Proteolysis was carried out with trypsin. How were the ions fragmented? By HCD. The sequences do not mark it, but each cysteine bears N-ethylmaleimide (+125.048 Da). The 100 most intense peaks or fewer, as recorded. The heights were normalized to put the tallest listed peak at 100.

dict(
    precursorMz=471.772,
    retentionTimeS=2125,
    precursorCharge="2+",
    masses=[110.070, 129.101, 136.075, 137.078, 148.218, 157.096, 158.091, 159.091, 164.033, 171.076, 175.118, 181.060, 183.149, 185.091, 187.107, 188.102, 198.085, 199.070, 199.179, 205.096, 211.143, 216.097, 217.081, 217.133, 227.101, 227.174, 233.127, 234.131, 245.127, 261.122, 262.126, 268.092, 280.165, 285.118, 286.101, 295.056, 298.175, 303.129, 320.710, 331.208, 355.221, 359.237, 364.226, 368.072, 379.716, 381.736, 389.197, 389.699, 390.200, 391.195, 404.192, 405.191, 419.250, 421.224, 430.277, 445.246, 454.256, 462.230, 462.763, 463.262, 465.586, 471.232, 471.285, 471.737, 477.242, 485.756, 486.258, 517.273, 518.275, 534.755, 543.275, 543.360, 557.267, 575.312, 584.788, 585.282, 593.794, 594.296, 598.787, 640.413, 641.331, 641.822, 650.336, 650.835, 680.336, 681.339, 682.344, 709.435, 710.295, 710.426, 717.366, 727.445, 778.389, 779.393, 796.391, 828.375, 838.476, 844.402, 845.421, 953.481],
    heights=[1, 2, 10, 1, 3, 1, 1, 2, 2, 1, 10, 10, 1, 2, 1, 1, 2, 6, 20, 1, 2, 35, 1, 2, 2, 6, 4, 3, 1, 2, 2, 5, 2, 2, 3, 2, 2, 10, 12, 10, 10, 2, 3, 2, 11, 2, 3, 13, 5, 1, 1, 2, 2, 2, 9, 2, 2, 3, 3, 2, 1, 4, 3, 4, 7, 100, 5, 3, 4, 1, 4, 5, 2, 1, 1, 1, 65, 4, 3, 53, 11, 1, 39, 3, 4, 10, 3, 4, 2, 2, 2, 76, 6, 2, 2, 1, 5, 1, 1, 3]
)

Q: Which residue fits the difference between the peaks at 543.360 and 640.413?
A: Between the peaks lies a gap of 97.053, matching proline (P), for which the residue mass is 97.053.

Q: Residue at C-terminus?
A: R, that is, arginine.

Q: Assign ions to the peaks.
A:
| m/z | ion |
|---|---|
| 158.091 | y1-17 |
| 175.118 | y1 |
| 188.102 | a2 |
| 198.085 | b2-18 |
| 199.070 | b2-17 |
| 216.097 | b2 |
| 280.165 | internal SPL-18 |
| 285.118 | b3-18 |
| 286.101 | b3-17 |
| 298.175 | internal SPL |
| 303.129 | b3 |
| 320.710 | y6^2 |
| 331.208 | y3 |
| 355.221 | y7-18^2 |
| 364.226 | y7^2 |
| 419.250 | y8-18^2 |
| 430.277 | y4 |
| 462.763 | p-18^2 |
| 463.262 | p-18^2+i |
| 543.360 | y5 |
| 640.413 | y6 |
| 709.435 | y7-18 |
| 727.445 | y7 |
| 838.476 | y8-17 |

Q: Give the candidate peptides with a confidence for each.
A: SQSPLVGVR
Certainty: 0.99

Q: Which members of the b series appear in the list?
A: b2 and b3.